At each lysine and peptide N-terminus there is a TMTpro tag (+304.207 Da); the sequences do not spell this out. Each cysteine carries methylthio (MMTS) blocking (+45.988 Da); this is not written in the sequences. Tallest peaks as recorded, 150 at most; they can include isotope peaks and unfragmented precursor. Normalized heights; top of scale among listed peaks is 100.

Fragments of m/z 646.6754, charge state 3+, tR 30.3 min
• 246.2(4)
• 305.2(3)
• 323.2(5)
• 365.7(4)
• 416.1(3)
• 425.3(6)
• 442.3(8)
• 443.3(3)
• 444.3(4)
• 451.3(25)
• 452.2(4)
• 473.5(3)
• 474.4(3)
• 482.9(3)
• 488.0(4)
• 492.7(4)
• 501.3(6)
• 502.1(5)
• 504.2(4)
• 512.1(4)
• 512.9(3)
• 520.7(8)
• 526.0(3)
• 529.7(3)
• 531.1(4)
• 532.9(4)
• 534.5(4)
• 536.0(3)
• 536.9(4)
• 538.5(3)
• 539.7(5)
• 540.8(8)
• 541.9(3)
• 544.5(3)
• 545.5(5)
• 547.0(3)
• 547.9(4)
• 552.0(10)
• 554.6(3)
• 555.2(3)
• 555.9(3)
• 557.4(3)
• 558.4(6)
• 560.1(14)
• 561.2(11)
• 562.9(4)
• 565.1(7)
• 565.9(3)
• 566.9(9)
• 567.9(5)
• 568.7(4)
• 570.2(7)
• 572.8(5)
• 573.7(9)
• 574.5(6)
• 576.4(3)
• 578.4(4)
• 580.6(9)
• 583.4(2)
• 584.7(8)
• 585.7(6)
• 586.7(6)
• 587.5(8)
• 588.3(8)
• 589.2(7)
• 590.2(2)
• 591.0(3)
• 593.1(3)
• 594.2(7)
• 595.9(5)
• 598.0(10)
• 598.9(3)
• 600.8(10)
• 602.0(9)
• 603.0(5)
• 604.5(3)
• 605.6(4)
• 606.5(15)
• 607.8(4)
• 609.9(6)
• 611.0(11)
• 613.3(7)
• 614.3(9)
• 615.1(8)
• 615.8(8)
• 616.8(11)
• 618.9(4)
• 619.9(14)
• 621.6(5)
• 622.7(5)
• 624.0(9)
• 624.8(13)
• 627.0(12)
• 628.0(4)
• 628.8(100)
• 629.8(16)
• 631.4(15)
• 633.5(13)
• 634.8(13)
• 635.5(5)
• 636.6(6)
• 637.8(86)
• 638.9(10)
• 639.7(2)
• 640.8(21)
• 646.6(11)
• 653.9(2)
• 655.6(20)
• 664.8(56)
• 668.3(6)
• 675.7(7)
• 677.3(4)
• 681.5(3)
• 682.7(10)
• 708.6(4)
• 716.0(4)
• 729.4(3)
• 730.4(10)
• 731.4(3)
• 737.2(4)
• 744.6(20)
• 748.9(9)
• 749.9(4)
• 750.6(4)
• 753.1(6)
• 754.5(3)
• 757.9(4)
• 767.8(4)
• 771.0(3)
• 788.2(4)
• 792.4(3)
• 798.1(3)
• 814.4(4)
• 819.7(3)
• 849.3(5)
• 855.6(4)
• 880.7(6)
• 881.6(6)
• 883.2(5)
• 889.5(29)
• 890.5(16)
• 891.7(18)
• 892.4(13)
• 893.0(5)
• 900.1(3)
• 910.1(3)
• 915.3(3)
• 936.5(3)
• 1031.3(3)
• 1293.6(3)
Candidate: HGSGSGQSSGFGHK [99%]
Share of listed intensity explained: 11% | Bonds covered: 7 of 13 | Protein match: Hornerin (HRNR, Q86YZ3) | Observed mass: 1937.004 Da | Residues whose order the peaks leave open: G2-S5, G6-S8, S9-G10
Interpreted peaks:
b1 442.3
b1+i 443.3
y1 451.3
y1+i 452.2
b10^2 573.7
y2 588.3
parent-H2O^3 640.8
b5 730.4
b5+i 731.4
b13^2 744.6
y13^2 748.9
y4 792.4
y6 936.5
b11 1293.6

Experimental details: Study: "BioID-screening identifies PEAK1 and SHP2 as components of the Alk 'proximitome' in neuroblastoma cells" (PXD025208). The sample was prepared from Homo sapiens. Conditions of this sample: strain: neuroblastoma cell line expressing inducible ALK-BirA*; material: cells; extract: streptavidin pull-down of biotinylated proteins. Proteolysis was carried out with trypsin. Note that the data were acquired on Orbitrap Fusion Lumos with CID fragmentation. Fragment masses are of low resolution, good to about 0.5 m/z.